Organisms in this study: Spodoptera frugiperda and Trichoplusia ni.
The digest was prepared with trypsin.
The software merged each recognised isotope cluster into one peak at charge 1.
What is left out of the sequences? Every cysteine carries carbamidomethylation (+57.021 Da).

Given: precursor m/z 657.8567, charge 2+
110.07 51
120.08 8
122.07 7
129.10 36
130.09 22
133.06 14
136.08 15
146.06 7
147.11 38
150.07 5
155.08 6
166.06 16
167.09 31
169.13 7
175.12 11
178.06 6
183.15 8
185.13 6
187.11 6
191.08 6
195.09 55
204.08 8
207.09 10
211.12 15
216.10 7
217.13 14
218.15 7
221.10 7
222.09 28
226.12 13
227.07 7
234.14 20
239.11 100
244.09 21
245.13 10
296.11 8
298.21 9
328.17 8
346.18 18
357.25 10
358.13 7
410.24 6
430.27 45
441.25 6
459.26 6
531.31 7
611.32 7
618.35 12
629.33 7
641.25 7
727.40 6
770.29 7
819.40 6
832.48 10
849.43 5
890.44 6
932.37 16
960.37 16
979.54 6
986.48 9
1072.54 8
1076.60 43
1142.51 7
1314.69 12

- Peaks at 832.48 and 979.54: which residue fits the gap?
  A residue mass of 147.07, that of phenylalanine (F), matches the observed gap of 147.06.

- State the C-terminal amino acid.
  Lysine (K).

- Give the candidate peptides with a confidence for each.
  1. THPFTISTPVSK, probability 99%

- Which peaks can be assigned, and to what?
  110.07 [imm H], 120.08 [imm F], 129.10 [y1-H2O], 130.09 [y1-NH3], 147.11 [y1], 187.11 [internal VS], 211.12 [a2], 217.13 [internal PF-CO], 221.10 [b2-H2O], 234.14 [y2], 239.11 [b2], 245.13 [internal PF], 328.17 [internal PFT-H2O], 346.18 [internal PFT], 430.27 [y4], 459.26 [internal PFTI], 531.31 [y5], 618.35 [y6], 832.48 [y8], 979.54 [y9], 1076.60 [y10]

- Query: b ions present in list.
  b2.

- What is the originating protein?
  SFRICE_022676 (SFRICE_022676, A0A2H1WDQ2, Spodoptera frugiperda), residues 43 to 54.